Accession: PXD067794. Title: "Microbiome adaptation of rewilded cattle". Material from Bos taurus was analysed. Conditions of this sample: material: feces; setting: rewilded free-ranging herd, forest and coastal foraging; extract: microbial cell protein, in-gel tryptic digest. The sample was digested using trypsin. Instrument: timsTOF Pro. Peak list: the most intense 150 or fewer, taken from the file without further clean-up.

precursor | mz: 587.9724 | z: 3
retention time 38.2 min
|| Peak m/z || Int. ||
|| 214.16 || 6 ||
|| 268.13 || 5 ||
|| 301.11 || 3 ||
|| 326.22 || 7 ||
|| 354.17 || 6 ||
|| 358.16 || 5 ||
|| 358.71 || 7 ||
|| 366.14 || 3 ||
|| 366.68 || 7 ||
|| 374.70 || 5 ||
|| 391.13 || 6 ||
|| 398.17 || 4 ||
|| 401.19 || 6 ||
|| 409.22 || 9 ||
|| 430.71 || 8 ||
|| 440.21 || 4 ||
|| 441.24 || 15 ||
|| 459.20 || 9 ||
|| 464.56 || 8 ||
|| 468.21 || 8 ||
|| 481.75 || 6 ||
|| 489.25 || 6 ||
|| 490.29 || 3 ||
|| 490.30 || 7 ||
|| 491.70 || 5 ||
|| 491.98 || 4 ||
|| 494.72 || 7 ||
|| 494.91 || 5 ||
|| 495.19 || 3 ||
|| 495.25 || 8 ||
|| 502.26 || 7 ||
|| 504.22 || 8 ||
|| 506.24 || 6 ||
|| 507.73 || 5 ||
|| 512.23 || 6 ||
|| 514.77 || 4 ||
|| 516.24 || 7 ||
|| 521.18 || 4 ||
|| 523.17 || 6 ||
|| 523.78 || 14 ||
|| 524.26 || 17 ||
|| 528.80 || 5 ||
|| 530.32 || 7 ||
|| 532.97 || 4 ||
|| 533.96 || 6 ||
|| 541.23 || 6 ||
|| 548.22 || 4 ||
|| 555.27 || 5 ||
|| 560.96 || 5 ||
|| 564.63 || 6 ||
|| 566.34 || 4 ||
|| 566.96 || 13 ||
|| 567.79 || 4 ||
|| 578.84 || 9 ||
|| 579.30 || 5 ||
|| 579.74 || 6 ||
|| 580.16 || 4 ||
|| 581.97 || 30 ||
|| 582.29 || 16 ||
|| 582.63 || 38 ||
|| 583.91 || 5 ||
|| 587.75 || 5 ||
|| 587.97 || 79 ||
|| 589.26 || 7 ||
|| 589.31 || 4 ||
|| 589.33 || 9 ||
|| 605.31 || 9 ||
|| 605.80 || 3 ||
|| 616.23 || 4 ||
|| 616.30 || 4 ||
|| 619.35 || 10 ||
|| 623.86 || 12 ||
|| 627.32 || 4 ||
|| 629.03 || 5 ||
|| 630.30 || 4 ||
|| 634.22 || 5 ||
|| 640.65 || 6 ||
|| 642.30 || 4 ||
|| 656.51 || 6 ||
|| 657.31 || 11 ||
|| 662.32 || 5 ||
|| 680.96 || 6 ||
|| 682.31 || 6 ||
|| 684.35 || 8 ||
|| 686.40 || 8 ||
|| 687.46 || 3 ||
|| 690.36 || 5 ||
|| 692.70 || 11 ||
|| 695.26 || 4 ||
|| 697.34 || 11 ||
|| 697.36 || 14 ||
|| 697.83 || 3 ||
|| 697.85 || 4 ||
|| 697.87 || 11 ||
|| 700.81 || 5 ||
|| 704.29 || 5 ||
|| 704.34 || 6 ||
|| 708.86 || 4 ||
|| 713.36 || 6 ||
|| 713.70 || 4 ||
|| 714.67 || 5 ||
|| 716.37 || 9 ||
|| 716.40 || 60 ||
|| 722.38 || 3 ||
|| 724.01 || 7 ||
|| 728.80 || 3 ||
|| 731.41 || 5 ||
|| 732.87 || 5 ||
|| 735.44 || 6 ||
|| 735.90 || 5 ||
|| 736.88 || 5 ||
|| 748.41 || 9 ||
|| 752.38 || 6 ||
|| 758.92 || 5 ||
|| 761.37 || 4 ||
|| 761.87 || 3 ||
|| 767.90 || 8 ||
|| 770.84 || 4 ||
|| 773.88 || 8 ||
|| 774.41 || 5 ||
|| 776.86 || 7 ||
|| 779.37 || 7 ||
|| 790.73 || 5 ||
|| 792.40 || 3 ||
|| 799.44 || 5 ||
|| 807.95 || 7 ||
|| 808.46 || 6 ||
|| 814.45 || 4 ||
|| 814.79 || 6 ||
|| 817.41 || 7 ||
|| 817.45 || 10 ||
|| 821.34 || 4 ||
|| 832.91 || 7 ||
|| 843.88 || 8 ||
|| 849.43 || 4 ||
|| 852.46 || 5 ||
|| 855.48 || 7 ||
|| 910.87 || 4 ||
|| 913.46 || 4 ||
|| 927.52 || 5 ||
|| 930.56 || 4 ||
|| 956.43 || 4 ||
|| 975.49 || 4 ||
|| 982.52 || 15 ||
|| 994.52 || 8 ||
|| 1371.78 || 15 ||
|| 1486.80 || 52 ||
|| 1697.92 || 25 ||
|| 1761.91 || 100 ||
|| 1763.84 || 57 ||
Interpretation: M(+15.99)QDLEAKLTPETLTR - 0.99
PTMs: oxidation on M1 | Formula: C74H128N20O27S | Precursor mass error: -1.4 ppm | Bond coverage: 9 of 14 | Neutral mass: 1760.895 Da | Order not fixed by the main ion series: E5-A6, K7-L8, T12-R15
Annotation: 1761.91 = precursor, 587.97 = precursor+++, 716.40 = y6, 1486.80 = y13, 581.97 = precursor-H2O+++, 582.29 = precursor-NH3+++, 982.52 = b9-CH4SO, 1371.78 = y12, 619.35 = y5, 817.45 = y7, 409.22 = y7++, 686.40 = y12++, 504.22 = b4, 807.95 = y14++, 490.30 = y4, 391.13 = b3, 808.46 = y14++ iso1, 358.16 = internal DLE, 704.29 = b6, 799.44 = y7-H2O, 514.77 = b9-H2O++, 616.23 = b5-NH3